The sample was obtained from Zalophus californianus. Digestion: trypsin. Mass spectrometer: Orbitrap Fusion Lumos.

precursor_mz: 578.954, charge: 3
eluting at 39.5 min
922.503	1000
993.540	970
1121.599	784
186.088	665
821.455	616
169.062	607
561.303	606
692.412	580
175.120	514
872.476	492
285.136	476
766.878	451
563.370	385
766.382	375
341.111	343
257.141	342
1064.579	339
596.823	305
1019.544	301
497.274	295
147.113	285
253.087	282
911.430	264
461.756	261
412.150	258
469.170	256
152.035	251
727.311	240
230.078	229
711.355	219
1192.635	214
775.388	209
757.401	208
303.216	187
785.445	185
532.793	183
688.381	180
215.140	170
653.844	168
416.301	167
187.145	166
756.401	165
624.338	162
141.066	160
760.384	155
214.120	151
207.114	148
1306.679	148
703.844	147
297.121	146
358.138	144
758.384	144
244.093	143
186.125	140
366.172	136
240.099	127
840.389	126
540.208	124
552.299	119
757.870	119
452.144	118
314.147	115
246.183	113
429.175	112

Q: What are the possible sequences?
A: GQQDNAGAATEEFIKR (confidence 0.99)

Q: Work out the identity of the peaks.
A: 169.062 -> b2-NH3 | 175.120 -> y1 | 186.088 -> b2 | 230.078 -> internal DN | 244.093 -> internal QD | 297.121 -> b3-NH3 | 303.216 -> y2 | 314.147 -> b3 | 358.138 -> internal QDN | 412.150 -> b4-NH3 | 416.301 -> y3 | 429.175 -> b4 | 461.756 -> y7++ | 497.274 -> y8++ | 532.793 -> y9++ | 552.299 -> y10-H2O++ | 561.303 -> y10++ | 563.370 -> y4 | 596.823 -> y11++ | 653.844 -> y12++ | 692.412 -> y5 | 711.355 -> y13++ | 766.382 -> y14-H2O++ | 766.878 -> y14-NH3++ | 775.388 -> y14++ | 821.455 -> y6 | 922.503 -> y7 | 993.540 -> y8 | 1064.579 -> y9 | 1121.599 -> y10 | 1192.635 -> y11 | 1306.679 -> y12

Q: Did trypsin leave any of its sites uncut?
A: The chain stayed uncut after K15, which makes 1.

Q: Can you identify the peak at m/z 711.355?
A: Identity of m/z 711.355: y13++ - the last 13 residues (DNAGAATEEFIKR), charge 2+.

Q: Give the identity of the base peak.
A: The peak at m/z 922.503 belongs to y7, i.e. the last 7 residues (TEEFIKR), charge 1+.